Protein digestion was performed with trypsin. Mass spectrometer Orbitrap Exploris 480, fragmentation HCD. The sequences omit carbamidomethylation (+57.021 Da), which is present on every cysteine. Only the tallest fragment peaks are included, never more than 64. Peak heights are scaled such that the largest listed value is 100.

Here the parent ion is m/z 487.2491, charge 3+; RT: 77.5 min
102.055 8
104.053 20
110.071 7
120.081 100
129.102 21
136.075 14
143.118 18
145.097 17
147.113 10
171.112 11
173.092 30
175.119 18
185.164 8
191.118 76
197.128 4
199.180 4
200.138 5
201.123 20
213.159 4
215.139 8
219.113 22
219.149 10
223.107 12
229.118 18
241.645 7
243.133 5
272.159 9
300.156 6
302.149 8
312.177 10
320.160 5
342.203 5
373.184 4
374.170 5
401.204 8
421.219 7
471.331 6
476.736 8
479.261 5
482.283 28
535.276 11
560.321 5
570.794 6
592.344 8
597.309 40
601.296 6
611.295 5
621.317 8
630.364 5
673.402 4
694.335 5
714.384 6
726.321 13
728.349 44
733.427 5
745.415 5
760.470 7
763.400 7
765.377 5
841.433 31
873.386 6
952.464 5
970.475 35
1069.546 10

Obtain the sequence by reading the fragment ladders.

Neutral precursor mass: 1458.725 Da, from m/z 487.2491 at charge 3+.

y series (read from the C-terminus; start 19.018, water plus a proton):
y1 175.119: +156.101 = R
y2 312.177: +137.058 = H
y4 482.283: +170.106 = a gap consistent with A + V, or G + L/I
y5 597.309: +115.026 = D
y6 728.349: +131.040 = M
y7 841.433: +113.084 = L/I
y8 970.475: +129.042 = E
y9 1069.546: +99.071 = V
From the last y ion to the whole peptide (MH+): 390.19 = a gap (residues unknown)

From a start of one proton (1.007), the b ions read from the N-terminal end:
b2 219.113: +218.106 = a gap consistent with A + F
b3 320.160: +101.047 = T

From b 320.160, y 1069.546 and the neutral mass: 71.03 = A

Combined: [218.106 Da]TAVELMD[170.106 Da]HR. These steps give only the mass of each gap. I and L are not distinguished.

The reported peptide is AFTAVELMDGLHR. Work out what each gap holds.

- AF: calculated 218.106, observed 218.106
- GL: calculated 170.106, observed 170.106
Whole peptide: calculated 1458.729 Da, measured 1458.725.

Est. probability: 99%
Fragment ions: 102.055 [immonium E] | 104.053 [immonium M] | 110.071 [immonium H] | 120.081 [immonium F] | 143.118 [internal AV-CO] | 145.097 [internal TA-CO] | 171.112 [internal AV] | 173.092 [internal TA] | 175.119 [y1] | 191.118 [a2] | 201.123 [internal VE-CO] | 215.139 [internal EL-CO] | 219.113 [b2] | 229.118 [internal VE] | 241.645 [y4^2] | 243.133 [internal EL] | 272.159 [internal TAV] | 300.156 [internal AVE] | 302.149 [b3-H2O] | 312.177 [y2] | 320.160 [b3] | 342.203 [internal VEL] | 373.184 [b4-H2O] | 401.204 [internal TAVE] | 421.219 [y7^2] | 476.736 [y8-H2O^2] | 482.283 [y4] | 535.276 [y9^2] | 570.794 [y10^2] | 597.309 [y5] | 601.296 [b6-H2O] | 621.317 [y11^2] | 714.384 [b7-H2O] | 728.349 [y6] | 841.433 [y7] | 952.464 [y8-H2O] | 970.475 [y8] | 1069.546 [y9]